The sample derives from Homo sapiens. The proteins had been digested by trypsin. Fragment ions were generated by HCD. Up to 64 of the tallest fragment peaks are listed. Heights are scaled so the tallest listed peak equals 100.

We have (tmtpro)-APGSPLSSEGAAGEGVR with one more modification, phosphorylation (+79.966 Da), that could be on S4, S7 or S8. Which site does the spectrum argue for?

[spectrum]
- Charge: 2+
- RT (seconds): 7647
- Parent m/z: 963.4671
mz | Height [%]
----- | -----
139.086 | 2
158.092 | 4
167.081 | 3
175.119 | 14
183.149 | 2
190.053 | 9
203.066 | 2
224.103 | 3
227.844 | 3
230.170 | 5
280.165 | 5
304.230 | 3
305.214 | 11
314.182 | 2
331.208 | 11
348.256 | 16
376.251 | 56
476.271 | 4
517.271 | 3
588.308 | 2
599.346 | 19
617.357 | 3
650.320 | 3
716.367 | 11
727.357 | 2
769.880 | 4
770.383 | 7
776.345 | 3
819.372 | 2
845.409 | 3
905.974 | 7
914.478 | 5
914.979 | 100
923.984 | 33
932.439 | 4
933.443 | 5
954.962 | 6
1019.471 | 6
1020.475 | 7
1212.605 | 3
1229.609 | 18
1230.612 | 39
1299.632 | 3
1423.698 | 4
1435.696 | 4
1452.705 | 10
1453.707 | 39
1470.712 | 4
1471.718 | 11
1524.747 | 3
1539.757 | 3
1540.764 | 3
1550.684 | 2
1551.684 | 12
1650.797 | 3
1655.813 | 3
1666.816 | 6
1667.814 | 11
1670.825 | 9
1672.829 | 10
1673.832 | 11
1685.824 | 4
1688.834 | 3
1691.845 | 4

Putting the modification on S4 matches y11 at 1019.471 and y13 at 1229.609; putting it on S7 does not. A modification at S4 accounts for y10 at 932.439, y11 at 1019.471 and y13 at 1229.609, whereas one at S8 does not. The site turns out to be S4: (tmtpro)-APGS(ph)PLSSEGAAGEGVR.

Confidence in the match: 0.99
Peak annotations:
158.092,y1-NH3
175.119,y1
305.214,tag ion
314.182,y3-NH3
331.208,y3
348.256,a1
376.251,b1
517.271,y5
588.308,y6
599.346,b4-H3PO4
716.367,y8
845.409,y9
914.478,p-H3PO4++
932.439,y10
1019.471,y11
1020.475,y11 isotope
1229.609,y13
1452.705,y16-H3PO4
1550.684,y16